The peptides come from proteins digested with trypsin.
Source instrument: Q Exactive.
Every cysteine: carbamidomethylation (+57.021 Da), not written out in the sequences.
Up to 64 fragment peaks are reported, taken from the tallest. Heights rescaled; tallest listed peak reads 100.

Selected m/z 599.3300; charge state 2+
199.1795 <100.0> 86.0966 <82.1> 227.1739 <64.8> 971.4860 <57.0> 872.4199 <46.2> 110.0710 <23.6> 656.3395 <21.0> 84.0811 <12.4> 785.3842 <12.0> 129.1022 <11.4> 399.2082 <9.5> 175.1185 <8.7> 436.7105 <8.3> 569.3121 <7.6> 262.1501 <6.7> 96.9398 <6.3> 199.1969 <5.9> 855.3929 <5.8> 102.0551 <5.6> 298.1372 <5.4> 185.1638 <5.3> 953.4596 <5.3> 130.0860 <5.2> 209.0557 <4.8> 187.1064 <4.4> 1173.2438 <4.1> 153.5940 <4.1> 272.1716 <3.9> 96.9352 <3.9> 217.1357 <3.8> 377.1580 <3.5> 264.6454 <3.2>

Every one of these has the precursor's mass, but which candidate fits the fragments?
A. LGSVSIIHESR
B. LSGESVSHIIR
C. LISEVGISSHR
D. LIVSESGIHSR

Best fit: D

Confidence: secure
Ions assigned:
  86.0966 Imm-L/I
  102.0551 Imm-E
  110.0710 Imm-H
  175.1185 y1
  187.1064 internal-VS
  199.1795 a2
  227.1739 b2
  262.1501 y2
  399.2082 y3
  436.7105 y8++
  569.3121 y5
  656.3395 y6
  785.3842 y7
  855.3929 y8-NH3
  872.4199 y8
  971.4860 y9